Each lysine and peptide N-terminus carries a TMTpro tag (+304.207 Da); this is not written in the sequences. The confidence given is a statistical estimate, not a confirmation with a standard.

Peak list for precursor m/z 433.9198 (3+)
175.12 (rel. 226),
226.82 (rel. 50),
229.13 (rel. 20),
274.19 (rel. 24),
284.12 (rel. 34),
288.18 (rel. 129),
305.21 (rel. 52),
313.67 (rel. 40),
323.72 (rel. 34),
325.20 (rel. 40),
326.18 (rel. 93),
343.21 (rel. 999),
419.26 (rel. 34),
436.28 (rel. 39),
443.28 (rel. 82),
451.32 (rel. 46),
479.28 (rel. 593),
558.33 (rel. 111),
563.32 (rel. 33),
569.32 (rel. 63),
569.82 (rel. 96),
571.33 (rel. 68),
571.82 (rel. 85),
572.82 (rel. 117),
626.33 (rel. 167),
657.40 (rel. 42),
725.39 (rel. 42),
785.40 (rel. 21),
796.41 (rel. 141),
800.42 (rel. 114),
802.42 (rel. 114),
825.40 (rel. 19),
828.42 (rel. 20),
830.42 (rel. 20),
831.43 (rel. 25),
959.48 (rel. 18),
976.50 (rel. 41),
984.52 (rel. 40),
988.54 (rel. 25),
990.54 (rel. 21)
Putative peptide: NRVPADPAR, probability 0.99
Modified residues: only the fixed ones
Molecular formula: C49[13C]7H95N17[15N]2O16
Calculated mass: 1298.7380 Da
Backbone bonds with an ion: 5 of 8
Taxon: Bdellovibrio bacteriovorus
Neutral mass: 1298.738 Da
Order not shown by the fragments: P4-D6, P7-A8
Explained peaks: 175.12: y1, 343.21: y3, 626.33: y6, 313.67: y6^2+, 725.39: y7, 419.26: b1, 288.18: b2^2+, 479.28: b6^2+, 563.32: b8^2+, 229.13: y2-NH3, 325.20: y3-H2O, 326.18: y3-NH3, 558.33: b2-NH3, 657.40: b3-NH3, 284.12: int. PAD, 305.21: cleaved tag

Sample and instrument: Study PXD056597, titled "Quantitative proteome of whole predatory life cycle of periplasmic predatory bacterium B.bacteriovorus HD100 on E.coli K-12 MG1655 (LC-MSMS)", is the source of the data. Sample source (organism): Bdellovibrio bacteriovorus HD100. Experimental condition: strain: HD100 and K-12 MG1655; material: cell pellet; genotype: wild type; medium: Ca/HEPES buffer. Peptides were generated by digestion with trypsin. The experiment used Orbitrap Fusion Lumos as its mass spectrometer.